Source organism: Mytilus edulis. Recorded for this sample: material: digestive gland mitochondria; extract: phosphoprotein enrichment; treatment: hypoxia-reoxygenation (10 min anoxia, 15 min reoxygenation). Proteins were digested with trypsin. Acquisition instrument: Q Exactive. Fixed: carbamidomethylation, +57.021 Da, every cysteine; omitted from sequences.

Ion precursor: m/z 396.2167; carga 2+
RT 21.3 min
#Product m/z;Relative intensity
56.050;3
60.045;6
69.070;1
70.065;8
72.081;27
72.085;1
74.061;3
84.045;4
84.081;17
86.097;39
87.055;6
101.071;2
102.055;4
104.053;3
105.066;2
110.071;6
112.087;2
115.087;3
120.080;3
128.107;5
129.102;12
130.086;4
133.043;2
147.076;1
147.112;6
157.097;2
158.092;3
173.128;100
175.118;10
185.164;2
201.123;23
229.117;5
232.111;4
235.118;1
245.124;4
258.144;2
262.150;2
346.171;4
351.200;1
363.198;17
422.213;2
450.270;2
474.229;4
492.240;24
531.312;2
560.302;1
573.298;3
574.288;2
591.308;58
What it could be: {"SIVETSR": "near certain"}
Theoretical neutral mass: 790.4185 Da
Share of listed intensity explained: 76%
From protein: Proteasome subunit alpha type (MEDL_35177, A0A8S3STA3)
Peaks accounted for:
60.045	a(1)
72.081	immonium V
74.061	immonium T
84.045	immonium E-H2O
86.097	immonium L/I
102.055	immonium E
112.087	immonium R-NH3
158.092	y(1)-NH3
173.128	a(2)
175.118	y(1)
201.123	b(2)
229.117	int. VE
245.124	y(2)-NH3
262.150	y(2)
346.171	y(3)-NH3
363.198	y(3)
474.229	y(4)-H2O
492.240	y(4)
573.298	y(5)-H2O
591.308	y(5)